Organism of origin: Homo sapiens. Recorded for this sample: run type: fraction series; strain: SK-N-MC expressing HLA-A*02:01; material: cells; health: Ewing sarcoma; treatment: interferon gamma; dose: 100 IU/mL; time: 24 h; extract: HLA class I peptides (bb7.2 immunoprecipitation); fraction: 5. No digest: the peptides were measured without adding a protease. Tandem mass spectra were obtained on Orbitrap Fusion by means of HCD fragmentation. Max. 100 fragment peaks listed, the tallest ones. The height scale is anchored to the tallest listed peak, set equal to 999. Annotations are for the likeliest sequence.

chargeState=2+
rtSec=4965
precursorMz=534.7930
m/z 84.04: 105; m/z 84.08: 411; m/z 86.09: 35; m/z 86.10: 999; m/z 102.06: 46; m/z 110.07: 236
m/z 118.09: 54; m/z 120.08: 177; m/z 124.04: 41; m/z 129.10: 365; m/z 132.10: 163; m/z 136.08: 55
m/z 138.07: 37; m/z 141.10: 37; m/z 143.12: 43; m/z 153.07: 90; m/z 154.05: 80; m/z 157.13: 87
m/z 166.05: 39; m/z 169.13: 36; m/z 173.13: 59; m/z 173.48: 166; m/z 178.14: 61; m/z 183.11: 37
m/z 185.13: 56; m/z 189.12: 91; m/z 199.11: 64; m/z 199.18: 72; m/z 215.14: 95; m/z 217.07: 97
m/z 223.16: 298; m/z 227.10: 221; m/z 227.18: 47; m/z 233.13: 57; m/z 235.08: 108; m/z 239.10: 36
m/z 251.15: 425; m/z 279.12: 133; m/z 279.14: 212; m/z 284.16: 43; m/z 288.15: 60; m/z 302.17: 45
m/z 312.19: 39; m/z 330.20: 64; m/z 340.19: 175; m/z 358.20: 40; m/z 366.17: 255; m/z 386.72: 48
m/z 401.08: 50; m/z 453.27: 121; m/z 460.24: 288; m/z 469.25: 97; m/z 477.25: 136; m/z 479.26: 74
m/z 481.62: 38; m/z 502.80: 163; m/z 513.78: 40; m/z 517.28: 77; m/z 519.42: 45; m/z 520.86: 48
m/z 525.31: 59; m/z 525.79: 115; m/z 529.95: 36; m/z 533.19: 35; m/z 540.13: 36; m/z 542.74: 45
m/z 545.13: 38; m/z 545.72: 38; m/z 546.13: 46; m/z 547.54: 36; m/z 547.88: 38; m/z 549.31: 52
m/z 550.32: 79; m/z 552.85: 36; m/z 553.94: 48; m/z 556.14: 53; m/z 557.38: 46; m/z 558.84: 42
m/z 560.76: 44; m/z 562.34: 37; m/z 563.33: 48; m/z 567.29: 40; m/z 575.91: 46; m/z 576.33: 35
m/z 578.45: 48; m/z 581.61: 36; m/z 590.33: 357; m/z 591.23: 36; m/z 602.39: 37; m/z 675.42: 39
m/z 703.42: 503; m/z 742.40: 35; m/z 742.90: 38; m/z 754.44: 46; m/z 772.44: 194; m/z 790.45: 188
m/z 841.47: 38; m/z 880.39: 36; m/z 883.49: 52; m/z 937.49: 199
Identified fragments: 84.04 is Imm-E-H2O, 86.10 is Imm-L/I, 102.06 is Imm-E, 110.07 is Imm-H, 132.10 is y1+, 199.11 is int. PE-CO, 199.18 is int. IL-CO, 215.14 is y2-CH4SO+, 217.07 is int. SM[+15.9949]-H2O, 223.16 is a2+, 227.10 is int. PE, 227.18 is int. IL, 235.08 is int. SM[+15.9949], 251.15 is b2+, 279.14 is y2+, 302.17 is y3-CH4SO+, 340.19 is int. LPE, 366.17 is y3+, 386.72 is b7-H2O++, 453.27 is int. LPEI, 460.24 is b8-H2O++, 469.25 is b8++, 477.25 is b4+, 479.26 is y4+, 502.80 is precursor-CH4SO++, 525.79 is precursor-H2O++, 562.34 is a5+, 590.33 is b5+, 675.42 is a6+, 703.42 is b6+, 754.44 is y7-CH4SO+, 772.44 is b7-H2O+, 790.45 is b7+, 937.49 is b8+
ID: HLPEILSM[+15.9949]I - 0.99
PTMs: oxidation on M8
Formula: C48H81N11O14S
Precursor error: +2.7 ppm
Cleavages seen: 6 of 8
Source protein: Cystine/glutamate transporter (SLC7A11, Q9UPY5)